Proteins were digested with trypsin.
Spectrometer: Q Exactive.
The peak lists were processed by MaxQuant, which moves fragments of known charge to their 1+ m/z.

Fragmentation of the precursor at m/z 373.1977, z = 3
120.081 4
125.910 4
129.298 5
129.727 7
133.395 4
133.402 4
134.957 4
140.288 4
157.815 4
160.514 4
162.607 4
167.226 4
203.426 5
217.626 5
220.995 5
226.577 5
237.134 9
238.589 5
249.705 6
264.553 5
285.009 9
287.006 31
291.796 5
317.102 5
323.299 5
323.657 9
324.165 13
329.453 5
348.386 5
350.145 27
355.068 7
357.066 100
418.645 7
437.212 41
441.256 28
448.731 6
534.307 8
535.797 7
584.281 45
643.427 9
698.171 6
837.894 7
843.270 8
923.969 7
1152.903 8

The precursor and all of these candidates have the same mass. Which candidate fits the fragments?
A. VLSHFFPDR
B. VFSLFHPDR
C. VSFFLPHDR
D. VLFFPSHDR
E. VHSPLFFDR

E, i.e. VHSPLFFDR. b and y ions that find a matching peak: 0 for A, 0 for B, 0 for C, 0 for D and 5 for E.

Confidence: high, 98%
Explained peaks: F immonium 120.081 | b2 237.134 | b3 324.165 | y3 437.212 | b5 534.307 | y4 584.281